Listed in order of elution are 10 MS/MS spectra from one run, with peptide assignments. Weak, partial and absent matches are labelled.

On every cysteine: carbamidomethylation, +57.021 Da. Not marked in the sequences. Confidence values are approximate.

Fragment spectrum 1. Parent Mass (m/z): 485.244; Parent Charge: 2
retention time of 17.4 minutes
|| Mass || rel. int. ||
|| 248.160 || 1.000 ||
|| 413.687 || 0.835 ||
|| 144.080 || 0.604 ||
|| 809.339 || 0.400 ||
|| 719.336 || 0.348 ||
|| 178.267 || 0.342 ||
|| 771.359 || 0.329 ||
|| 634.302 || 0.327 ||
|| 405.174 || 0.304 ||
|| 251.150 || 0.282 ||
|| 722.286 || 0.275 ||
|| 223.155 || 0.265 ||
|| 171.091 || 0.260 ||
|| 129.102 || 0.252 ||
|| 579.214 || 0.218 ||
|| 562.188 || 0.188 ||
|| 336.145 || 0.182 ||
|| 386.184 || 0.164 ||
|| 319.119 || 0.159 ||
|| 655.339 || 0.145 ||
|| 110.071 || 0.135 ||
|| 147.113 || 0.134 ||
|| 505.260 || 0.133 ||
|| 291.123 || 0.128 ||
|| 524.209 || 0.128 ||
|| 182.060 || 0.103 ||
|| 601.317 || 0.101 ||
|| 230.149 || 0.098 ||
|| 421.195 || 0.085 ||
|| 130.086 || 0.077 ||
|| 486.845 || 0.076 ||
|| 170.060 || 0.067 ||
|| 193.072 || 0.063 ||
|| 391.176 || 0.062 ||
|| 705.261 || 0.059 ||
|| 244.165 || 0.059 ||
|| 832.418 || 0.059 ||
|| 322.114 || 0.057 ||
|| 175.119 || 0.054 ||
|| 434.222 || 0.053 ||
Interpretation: HLPM(ox)SPSGK
Confidence: 90%
Formula: C41H68N12O13S
Monoisotopic mass: 968.4750 Da
Annotated peaks:
- 110.07: immonium H
- 129.10: y1-H2O
- 130.09: y1-NH3
- 147.11: y1
- 223.16: a2
- 251.15: b2
- 655.34: y7-CH4SO
- 719.34: y7
- 832.42: y8

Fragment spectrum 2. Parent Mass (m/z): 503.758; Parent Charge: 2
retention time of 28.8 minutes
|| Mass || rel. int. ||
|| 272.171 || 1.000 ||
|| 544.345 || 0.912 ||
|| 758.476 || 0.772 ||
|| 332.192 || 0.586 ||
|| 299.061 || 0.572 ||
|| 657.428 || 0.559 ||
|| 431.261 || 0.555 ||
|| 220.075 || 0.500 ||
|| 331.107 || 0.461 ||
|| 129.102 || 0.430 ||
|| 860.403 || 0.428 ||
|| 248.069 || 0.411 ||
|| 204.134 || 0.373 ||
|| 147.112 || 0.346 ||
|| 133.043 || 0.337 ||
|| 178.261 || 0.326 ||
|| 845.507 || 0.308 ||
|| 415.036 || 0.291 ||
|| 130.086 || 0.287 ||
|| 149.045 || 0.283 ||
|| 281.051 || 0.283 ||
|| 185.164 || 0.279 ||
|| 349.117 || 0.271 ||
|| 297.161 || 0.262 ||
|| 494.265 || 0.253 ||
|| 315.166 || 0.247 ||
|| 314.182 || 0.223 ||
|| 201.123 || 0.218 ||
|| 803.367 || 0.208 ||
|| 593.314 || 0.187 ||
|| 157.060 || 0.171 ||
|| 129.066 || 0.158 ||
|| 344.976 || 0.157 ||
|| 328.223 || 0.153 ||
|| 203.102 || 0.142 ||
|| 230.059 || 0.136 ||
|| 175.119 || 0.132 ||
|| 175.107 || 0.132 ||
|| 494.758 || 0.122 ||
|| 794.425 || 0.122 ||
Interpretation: YLHNFQGK
Confidence: 75%
Annotated peaks:
- 129.10: y1-H2O
- 130.09: y1-NH3
- 147.11: y1
- 204.13: y2
- 314.18: y3-H2O
- 315.17: y3-NH3
- 332.19: y3
- 494.76: precursor-H2O^2
- 860.40: b7
Another precursor seems to contribute: CSTILVQGK (2+, m/z 503.27): b2 248.07, b3 349.12, y4 431.26, y5 544.35, y6 657.43, y7 758.48, y8 845.51

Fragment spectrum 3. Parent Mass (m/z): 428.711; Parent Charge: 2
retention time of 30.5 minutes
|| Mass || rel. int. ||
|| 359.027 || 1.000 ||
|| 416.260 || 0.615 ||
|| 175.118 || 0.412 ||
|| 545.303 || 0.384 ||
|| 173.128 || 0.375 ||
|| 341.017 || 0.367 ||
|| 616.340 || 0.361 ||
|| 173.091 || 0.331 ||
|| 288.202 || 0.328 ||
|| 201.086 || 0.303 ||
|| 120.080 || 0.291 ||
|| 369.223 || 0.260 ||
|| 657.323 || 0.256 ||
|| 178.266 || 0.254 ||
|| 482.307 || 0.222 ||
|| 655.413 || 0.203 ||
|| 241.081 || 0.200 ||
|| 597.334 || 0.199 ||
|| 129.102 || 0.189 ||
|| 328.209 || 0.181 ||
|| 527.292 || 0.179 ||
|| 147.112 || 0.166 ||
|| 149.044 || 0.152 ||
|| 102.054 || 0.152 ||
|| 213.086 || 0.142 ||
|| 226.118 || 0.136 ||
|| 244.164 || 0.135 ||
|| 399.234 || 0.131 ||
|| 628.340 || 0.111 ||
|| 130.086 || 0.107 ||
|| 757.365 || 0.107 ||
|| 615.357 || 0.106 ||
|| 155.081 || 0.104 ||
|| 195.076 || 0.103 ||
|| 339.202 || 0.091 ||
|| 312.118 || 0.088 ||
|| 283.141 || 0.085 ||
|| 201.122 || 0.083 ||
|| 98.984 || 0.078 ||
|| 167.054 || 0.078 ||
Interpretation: (pyro)-QEAEQLR
Confidence: 99%
Formula: C35H57N11O14
Monoisotopic mass: 855.4086 Da
Annotated peaks:
- 102.05: immonium E
- 175.12: y1
- 213.09: a2
- 241.08: b2
- 288.20: y2
- 312.12: b3
- 399.23: y3-NH3
- 416.26: y3
- 527.29: y4-H2O
- 545.30: y4
- 616.34: y5

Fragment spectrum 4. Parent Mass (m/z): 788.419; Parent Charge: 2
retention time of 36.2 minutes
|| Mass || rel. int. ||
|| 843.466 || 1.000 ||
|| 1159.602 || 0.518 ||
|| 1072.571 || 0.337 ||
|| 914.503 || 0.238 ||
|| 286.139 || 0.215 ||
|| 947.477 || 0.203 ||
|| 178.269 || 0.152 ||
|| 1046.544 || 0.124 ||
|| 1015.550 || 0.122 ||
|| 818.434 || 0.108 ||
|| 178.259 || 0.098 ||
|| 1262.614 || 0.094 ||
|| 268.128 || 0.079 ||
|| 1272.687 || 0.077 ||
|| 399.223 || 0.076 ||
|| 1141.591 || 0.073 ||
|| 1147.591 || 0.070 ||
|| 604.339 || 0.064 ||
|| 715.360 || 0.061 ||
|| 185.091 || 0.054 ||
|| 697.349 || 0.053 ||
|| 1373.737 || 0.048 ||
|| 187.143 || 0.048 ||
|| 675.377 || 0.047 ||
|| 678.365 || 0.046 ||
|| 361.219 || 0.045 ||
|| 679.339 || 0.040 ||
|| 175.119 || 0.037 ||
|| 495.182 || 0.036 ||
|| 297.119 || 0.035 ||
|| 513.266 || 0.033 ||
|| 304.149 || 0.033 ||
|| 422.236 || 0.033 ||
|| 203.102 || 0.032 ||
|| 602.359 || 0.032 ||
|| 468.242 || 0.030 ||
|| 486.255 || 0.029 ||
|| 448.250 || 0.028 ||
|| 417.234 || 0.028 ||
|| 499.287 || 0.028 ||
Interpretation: TTTLSGTAPAAGVATTR
Confidence: 99%
Formula: C65H114N20O25
Monoisotopic mass: 1574.8264 Da
Annotated peaks:
- 175.12: y1
- 185.09: b2-H2O
- 203.10: b2
- 286.14: b3-H2O
- 304.15: b3
- 399.22: b4-H2O
- 417.23: b4
- 422.24: y9^2
- 448.25: y4
- 486.26: b5-H2O
- 604.34: y6
- 675.38: y7
- 678.37: y15-H2O^2
- 715.36: b8-H2O
- 843.47: y9
- 914.50: y10
- 1015.55: y11
- 1072.57: y12
- 1141.59: y13-H2O
- 1159.60: y13
- 1272.69: y14
- 1373.74: y15

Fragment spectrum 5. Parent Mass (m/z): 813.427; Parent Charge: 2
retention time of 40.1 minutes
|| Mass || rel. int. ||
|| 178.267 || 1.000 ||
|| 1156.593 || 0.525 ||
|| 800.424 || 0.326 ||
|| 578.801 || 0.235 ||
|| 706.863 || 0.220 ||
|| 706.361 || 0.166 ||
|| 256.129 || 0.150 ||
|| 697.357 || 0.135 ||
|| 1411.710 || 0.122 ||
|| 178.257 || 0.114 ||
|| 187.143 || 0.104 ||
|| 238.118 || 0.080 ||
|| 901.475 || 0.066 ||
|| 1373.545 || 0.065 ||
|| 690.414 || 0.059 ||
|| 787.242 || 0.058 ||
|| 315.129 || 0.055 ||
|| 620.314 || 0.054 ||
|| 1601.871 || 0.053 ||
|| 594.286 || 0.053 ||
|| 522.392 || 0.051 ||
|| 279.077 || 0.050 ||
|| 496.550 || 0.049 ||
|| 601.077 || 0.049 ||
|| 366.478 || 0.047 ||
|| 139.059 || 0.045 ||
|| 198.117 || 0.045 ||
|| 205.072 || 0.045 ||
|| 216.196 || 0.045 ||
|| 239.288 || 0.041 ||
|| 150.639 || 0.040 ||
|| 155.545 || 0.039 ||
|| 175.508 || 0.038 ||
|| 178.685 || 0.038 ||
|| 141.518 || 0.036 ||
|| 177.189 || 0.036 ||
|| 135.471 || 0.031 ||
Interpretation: TLPGTPGTTPPVASSSR
Confidence: 90%
Formula: C69H116N20O25
Monoisotopic mass: 1624.8420 Da
Annotated peaks:
- 187.14: a2
- 238.12: PGT-H2O internal
- 256.13: PGT internal
- 578.80: y12^2
- 620.31: y13-H2O^2
- 697.36: y15-H2O^2
- 706.36: y15^2
- 706.86: y15^2 isotope
- 800.42: y8
- 901.48: y9
- 1156.59: y12
- 1411.71: y15

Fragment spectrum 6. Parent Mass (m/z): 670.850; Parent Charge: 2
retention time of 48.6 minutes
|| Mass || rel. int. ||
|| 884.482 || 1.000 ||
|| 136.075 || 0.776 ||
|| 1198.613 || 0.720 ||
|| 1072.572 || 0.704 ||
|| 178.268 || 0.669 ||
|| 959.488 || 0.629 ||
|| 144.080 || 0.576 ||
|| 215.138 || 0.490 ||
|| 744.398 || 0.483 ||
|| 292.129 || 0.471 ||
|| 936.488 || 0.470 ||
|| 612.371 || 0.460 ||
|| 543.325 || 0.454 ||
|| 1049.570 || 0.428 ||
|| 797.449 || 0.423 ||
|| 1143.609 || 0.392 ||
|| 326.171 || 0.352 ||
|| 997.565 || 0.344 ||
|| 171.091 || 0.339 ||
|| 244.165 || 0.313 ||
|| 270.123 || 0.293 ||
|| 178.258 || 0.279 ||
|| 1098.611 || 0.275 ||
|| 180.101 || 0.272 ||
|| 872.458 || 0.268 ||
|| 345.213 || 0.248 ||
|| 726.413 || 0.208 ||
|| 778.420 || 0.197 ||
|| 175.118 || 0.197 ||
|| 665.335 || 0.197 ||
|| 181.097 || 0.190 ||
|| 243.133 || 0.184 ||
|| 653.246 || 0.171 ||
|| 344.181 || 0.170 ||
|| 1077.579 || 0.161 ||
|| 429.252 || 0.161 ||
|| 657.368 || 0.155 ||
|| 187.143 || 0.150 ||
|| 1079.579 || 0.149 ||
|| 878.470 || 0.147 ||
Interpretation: YQISALAQAGYR
Confidence: 90%
Formula: C60H93N17O18
Monoisotopic mass: 1339.6884 Da
Annotated peaks:
- 136.08: immonium Y
- 175.12: y1
- 292.13: b2
- 665.34: y6
- 778.42: y7
- 936.49: y9
- 1049.57: y10
Another precursor seems to contribute: ELTLSANPGITPK (2+, m/z 670.87): b2 243.13, y2 244.17, b3 344.18, y3 345.21, y6 612.37, y7 726.41, y8 797.45, y9 884.48, y10 997.57, y11 1098.61

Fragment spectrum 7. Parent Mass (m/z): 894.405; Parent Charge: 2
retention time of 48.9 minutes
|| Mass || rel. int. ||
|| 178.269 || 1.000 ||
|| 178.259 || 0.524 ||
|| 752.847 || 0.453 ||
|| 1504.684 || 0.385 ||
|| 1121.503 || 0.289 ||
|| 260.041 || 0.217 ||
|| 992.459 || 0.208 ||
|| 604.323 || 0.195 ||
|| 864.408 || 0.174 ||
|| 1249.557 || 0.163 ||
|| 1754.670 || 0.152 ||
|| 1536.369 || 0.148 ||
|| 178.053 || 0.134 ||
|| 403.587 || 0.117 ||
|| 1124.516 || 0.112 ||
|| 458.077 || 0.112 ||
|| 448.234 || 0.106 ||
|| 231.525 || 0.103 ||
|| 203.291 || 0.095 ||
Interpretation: GPEPSAQEQMEGVLCR
Confidence: 90%
Formula: C72H118N22O27S2
Monoisotopic mass: 1786.7978 Da
Annotated peaks:
- 448.23: y3
- 604.32: y5
- 752.85: y13^2
- 864.41: y7
- 992.46: y8
- 1121.50: y9
- 1249.56: y10
- 1504.68: y13

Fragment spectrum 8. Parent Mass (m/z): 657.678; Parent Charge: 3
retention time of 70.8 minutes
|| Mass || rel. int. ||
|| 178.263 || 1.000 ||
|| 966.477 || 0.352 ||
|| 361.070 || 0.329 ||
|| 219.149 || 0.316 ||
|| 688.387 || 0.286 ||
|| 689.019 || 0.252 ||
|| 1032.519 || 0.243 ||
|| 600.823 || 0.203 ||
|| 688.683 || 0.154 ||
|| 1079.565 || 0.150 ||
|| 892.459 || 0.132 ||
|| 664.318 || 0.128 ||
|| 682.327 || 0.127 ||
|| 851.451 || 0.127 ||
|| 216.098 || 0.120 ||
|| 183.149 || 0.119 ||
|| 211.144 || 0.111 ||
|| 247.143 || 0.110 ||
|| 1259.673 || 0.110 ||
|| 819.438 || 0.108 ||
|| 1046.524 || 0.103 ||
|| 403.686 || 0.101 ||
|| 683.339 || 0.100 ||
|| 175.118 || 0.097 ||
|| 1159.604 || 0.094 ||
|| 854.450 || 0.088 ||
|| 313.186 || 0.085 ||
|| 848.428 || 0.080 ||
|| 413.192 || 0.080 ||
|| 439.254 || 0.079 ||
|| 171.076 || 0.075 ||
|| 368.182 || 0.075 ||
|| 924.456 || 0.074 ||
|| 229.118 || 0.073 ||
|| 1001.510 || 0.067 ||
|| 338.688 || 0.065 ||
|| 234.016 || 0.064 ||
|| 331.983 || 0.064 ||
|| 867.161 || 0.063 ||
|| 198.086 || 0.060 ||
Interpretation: QHFPATPLLDYALEVEK
Confidence: 90%
Formula: C92H139N21O27
Monoisotopic mass: 1970.0149 Da
Annotated peaks:
- 413.19: b3
- 439.25: PLLD internal
- 664.32: b6-H2O
- 682.33: b6
- 688.39: y6
- 848.43: b15^2
- 851.45: y7
- 892.46: b8
- 966.48: y8
- 1079.57: y9

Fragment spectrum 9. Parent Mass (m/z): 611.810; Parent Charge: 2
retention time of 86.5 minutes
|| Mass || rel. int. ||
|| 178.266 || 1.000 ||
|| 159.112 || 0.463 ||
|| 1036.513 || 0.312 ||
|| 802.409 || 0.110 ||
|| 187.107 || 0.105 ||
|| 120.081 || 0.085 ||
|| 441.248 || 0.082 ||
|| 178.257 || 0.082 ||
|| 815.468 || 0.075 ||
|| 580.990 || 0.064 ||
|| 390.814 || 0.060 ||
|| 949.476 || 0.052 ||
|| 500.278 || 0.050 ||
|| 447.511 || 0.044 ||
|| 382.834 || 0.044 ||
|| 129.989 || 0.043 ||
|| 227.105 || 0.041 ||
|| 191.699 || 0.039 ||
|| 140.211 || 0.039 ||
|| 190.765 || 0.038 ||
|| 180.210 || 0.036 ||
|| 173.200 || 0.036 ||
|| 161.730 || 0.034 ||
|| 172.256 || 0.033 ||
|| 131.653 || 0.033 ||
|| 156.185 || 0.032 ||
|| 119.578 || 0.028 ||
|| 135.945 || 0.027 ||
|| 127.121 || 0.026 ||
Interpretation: SVSFFDVFFK
Confidence: 90%
Formula: C62H83N11O15
Monoisotopic mass: 1221.6070 Da
Annotated peaks:
- 120.08: immonium F
- 159.11: a2
- 187.11: b2
- 441.25: y3
- 802.41: y6
- 949.48: y7
- 1036.51: y8

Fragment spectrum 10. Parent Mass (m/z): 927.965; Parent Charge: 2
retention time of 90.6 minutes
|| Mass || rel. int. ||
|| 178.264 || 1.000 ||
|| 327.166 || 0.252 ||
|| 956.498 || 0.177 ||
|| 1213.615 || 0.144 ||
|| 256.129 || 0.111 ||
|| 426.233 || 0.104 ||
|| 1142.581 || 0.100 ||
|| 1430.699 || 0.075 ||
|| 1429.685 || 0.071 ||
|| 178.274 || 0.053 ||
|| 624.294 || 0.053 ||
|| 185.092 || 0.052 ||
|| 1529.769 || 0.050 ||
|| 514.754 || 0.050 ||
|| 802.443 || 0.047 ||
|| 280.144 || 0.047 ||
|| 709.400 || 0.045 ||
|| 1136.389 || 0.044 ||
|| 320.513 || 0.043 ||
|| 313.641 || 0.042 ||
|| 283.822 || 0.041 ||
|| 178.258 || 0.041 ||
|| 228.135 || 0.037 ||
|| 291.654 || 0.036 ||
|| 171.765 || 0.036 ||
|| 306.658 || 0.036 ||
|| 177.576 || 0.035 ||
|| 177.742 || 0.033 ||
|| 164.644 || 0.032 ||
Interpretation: (ac)-AAAAVSEAWPELELAER
Confidence: 90%
Formula: C82H127N21O28
Monoisotopic mass: 1853.9159 Da
Annotated peaks:
- 185.09: b2
- 228.14: a3
- 256.13: b3
- 327.17: b4
- 426.23: b5
- 624.29: b7-H2O
- 956.50: y8
- 1142.58: y9
- 1213.62: y10
- 1429.69: y12
- 1430.70: y12 isotope

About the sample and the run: Experimental condition: organism: Papio (baboon). The protease here was trypsin. Spectra were recorded on Orbitrap Fusion Lumos using HCD fragmentation.